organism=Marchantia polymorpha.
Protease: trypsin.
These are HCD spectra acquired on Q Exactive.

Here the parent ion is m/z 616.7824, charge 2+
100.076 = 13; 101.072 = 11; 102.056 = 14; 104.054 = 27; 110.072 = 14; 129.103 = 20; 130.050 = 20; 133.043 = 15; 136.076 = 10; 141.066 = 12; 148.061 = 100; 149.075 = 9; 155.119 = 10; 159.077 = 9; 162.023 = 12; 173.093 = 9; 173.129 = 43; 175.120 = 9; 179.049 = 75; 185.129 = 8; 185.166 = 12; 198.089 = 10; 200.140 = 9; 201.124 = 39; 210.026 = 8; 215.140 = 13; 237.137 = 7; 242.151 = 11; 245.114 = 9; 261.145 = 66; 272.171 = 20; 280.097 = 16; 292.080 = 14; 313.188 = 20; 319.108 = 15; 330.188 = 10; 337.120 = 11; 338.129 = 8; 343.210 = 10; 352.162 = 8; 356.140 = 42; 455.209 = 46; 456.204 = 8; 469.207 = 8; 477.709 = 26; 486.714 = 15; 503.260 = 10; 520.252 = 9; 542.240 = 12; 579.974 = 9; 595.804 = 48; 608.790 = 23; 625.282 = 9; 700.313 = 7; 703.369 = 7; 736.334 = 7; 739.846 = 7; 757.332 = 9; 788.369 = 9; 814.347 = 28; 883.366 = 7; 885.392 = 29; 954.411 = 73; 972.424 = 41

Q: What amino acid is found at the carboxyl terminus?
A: E = glutamate.

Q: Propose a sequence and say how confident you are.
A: MSHVSTGGGASLE - confident

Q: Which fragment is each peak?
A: immonium E 102.06 | immonium M 104.05 | immonium H 110.07 | y1-H2O 130.05 | internal TG-H2O 141.07 | y1 148.06 | internal TG 159.08 | internal SL-CO 173.13 | internal SL 201.12 | internal HV 237.14 | y2 261.15 | b3-H2O 338.13 | b3 356.14 | b4 455.21 | b11-H2O(2+) 477.71 | b11(2+) 486.71 | b5 542.24 | b6-H2O 625.28 | b7 700.31 | b8 757.33 | b9 814.35 | b10 885.39 | b11-H2O 954.41 | b11 972.42

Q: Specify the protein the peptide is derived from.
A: Phosphoglycerate kinase (AXG93_1543s1030, A0A176VXE6), residues 470 to 482.

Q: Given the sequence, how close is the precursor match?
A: Error 0.0 ppm vs. calculated m/z 616.7824.

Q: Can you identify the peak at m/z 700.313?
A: That peak, m/z 700.313, is b7: the first 7 residues (MSHVSTG), charge 1+.